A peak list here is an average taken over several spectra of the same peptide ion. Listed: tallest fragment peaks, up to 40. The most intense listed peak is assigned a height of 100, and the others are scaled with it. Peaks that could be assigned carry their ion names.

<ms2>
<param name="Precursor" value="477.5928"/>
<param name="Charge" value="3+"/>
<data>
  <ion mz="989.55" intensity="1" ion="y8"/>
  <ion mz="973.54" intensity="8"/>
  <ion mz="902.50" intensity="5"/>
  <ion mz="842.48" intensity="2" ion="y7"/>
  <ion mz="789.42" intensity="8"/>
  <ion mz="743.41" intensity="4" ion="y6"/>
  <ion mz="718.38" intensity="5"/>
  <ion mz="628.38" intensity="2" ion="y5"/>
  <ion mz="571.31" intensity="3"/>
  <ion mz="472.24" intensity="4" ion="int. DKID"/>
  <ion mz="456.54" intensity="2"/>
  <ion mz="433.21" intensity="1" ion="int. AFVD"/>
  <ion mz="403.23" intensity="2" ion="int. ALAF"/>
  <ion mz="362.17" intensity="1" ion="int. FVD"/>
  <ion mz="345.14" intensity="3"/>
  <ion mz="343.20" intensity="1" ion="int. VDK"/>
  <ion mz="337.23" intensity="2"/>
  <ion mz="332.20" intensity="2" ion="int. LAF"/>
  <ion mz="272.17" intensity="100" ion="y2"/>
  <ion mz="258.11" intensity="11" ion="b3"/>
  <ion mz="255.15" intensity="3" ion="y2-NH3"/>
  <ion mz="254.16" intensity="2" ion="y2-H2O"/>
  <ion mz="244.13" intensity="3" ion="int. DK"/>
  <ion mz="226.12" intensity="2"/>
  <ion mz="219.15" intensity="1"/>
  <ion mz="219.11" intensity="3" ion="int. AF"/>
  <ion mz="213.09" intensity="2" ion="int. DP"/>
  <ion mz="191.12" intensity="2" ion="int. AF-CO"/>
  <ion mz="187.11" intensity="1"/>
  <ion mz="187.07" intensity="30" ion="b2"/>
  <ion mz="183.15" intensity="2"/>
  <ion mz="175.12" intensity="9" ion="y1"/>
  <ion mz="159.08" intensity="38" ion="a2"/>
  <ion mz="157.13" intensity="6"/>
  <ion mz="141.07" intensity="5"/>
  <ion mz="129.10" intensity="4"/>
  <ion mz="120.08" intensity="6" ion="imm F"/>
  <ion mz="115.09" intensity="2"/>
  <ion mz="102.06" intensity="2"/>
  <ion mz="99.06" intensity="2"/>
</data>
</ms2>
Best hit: DAALAFVDKIDPR
Conf.: very high, 99%
PTMs: none | Formula: C64H103N17O20 | Residues whose order the peaks leave open: D1-A2, L4-A5, K9-D11

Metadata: Sample origin: Escherichia coli. Ion dissociation was performed by HCD.